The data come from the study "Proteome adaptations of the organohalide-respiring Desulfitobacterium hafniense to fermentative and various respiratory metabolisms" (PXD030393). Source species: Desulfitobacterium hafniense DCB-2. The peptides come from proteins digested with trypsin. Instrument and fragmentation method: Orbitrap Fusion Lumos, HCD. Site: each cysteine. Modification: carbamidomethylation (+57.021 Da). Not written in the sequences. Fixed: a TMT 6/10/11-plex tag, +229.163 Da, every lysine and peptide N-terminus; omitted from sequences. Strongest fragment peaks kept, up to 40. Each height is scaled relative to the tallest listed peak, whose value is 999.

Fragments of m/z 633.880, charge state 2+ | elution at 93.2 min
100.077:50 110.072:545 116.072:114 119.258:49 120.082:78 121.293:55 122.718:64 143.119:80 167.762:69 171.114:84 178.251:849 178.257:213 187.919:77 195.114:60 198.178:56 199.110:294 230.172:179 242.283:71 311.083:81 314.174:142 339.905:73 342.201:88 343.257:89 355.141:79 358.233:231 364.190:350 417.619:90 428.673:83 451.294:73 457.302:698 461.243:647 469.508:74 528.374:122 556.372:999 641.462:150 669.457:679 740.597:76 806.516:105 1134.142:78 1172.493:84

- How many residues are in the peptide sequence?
  Residues: 10.

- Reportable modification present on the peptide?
  No, none.

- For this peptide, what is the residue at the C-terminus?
  Phenylalanine, symbol F.

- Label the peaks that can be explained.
  364.190 (y3 +PTF), 461.243 (y4 +P), 358.233 (b2 +GA), 457.302 (b3 +V), 556.372 (b4 +V), 669.457 (b5 +I), 806.516 (b6 +H), 528.374 (a4), 641.462 (a5), 143.119 (internal-AV-28), 171.114 (internal-AV), 195.114 (internal-PP), 199.110 (internal-PT), 110.072 (H immonium), 120.082 (F immonium), 230.172 (whole tag)

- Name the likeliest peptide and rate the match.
  GAVVIHPPTF [very strong]

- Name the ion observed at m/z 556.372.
  Assignment for m/z 556.372: b4, i.e. the first 4 residues (GAVV), charge 1+.